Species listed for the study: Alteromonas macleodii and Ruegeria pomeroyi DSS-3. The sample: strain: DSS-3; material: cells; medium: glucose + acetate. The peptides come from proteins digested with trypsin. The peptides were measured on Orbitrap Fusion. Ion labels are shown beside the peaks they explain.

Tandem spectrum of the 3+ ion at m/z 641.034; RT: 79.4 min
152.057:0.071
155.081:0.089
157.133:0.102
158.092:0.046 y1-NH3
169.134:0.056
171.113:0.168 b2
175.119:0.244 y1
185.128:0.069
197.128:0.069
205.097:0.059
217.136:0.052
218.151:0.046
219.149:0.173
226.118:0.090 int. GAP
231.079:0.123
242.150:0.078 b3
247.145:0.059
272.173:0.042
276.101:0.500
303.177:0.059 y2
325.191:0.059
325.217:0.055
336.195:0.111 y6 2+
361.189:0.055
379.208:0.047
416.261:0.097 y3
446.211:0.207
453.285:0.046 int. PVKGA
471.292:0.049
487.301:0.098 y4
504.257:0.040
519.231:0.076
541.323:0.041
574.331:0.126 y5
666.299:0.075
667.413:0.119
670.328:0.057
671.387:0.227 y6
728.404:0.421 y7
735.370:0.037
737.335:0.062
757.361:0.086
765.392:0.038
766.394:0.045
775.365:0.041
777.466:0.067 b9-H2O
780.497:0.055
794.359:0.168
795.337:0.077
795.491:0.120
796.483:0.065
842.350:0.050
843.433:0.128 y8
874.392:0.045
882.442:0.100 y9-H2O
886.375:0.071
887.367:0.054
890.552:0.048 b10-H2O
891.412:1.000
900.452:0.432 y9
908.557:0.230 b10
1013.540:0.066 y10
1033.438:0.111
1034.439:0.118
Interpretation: IGAPVKGATLIGDGPSALQR - 99%
Formula: C84H145N25O26
Theoretical neutral mass: 1920.0793 Da
Backbone bonds with an ion: 12 of 19
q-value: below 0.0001
Source protein: TldD/PmbA family protein (SPO3077, Q5LNX6)
Position in protein: 409-428
Protein's organism: Ruegeria pomeroyi
Stretches of unproven order: I1-G2, P4-L10
Likely co-fragmented peptide: SGMIPGAFSC[+57.0215]PR/2 at m/z 640.30, with y2 272.17, b3 276.10, y4 519.23, y5 666.30, y6 737.34, y7 794.36, y8 891.41